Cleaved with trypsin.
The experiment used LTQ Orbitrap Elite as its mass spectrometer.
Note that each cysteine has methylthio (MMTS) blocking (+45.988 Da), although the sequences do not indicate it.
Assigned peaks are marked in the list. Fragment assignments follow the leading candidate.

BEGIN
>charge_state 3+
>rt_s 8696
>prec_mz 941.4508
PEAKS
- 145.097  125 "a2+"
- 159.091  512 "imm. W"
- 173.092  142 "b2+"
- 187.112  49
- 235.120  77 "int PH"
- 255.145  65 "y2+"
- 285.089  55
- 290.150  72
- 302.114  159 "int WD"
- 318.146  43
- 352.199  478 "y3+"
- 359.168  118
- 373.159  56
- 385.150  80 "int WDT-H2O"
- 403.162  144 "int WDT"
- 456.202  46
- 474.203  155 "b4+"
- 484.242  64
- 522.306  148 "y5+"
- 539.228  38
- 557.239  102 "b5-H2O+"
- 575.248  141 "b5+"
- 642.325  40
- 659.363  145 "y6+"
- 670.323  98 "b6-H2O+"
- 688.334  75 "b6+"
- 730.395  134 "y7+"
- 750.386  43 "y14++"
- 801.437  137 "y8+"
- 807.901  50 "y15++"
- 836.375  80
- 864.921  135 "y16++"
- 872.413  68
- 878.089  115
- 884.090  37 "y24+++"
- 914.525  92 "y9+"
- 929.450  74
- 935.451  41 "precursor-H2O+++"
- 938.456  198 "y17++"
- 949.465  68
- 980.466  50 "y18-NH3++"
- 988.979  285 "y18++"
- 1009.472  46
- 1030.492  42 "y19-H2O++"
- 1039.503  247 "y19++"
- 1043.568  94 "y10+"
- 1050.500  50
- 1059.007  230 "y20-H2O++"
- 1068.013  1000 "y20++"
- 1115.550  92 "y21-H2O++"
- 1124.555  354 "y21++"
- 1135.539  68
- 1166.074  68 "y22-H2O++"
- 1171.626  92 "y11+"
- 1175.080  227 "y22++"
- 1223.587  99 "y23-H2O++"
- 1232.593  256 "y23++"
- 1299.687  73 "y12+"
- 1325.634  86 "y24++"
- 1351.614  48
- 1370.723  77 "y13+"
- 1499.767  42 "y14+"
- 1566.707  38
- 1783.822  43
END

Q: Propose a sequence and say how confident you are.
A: TAWDTLGTTFNDEAQQQ[Deamidated]LAAHGLPHV
Chance of being right: 0.95